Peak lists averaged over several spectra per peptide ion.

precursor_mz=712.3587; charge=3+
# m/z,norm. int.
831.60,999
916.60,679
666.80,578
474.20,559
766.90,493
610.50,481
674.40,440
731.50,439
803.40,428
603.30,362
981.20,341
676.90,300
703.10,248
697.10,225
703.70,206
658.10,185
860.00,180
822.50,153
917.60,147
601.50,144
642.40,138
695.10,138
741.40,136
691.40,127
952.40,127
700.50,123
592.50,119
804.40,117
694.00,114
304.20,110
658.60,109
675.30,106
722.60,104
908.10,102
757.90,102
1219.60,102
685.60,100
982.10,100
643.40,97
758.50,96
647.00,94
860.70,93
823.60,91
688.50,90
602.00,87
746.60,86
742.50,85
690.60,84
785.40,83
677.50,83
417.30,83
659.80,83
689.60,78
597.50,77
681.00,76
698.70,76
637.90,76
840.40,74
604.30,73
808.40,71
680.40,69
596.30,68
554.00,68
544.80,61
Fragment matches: 304.20 (y2 +ER); 417.30 (y3 +L); 474.20 (y4 +G); 603.30 (y5 +E); 674.40 (y6 +A); 803.40 (y7 +E); 592.50 (y11^2); 840.40 (y15^2); 952.40 (b8); 554.00 (b10^2 +PG); 1219.60 (b11 +L); 610.50 (b11^2); 666.80 (b12^2 +L); 731.50 (b13^2 +E); 766.90 (b14^2 +A); 831.60 (b15^2 +E); 860.00 (b16^2 +G); 981.20 (b18^2 +LE); 785.40 (y7-H2O); 544.80 (b10-H2O^2); 601.50 (b11-H2O^2); 722.60 (b13-H2O^2); 757.90 (b14-H2O^2); 822.50 (b15-H2O^2); 916.60 (b17^2 or y8); 604.30 (y5 isotope); 675.30 (y6 isotope); 804.40 (y7 isotope)
Top hit: TEILHEDNPGLLEAEGLER (99%)
PTMs: none | Elemental formula: C91H147N25O34 | Intensity explained: 65% | Bonds covered: 11 of 18 | Source protein: Probable U3 small nucleolar RNA-associated protein 7 (utp7, Q9P4X3) | Species: Schizosaccharomyces pombe

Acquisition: Origin (species): Schizosaccharomyces pombe. Fragmentation method: CID. The fragment scans are low resolution (about ±0.5 m/z).